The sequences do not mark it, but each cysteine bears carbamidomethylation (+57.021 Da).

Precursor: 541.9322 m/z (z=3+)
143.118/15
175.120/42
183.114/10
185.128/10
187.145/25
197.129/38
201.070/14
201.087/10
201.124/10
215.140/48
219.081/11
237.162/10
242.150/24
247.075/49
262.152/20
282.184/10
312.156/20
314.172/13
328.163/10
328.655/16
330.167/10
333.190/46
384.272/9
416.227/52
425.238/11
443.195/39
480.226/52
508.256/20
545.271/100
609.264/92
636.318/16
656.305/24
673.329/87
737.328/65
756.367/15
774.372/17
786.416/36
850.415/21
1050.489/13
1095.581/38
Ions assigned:
* 175.12 = y1
* 262.15 = y2
* 333.19 = y3
* 480.23 = y4
* 609.26 = y5
* 737.33 = y6
* 850.42 = y7
* 1050.49 = y9
* 247.08 = b2
* 774.37 = b7
* 416.23 = y4-CH4SO
* 545.27 = y5-CH4SO
* 673.33 = y6-CH4SO
* 786.42 = y7-CH4SO
* 443.20 = b4-H2O
* 756.37 = b7-H2O
* 219.08 = a2
* 185.13 = int(LA)
* 187.15 = int(LT-CO)
* 197.13 = int(LT-H2O)
* 201.09 = int(AE)
* 215.14 = int(LT)
* 242.15 = int(LQ)
* 312.16 = int(DLT-H2O)
* 314.17 = int(LAE)
* 330.17 = int(DLT)
Match: MDLTLAELQEM[Oxidation]ASR
Est. probability: 99%
Elemental formula: C66H114N18O25S2; Matched intensity: 82%; Bond coverage: 9 of 13; From protein: Apoptosis-stimulating of p53 protein 2 (TP53BP2, Q13625); Position in protein: 124-137; Organism: Homo sapiens; Order not shown by the fragments: M1-D2, L3-L5, A6-E7

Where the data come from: Organism: Homo sapiens. Proteolytic enzyme: trypsin. How were the ions fragmented? By HCD.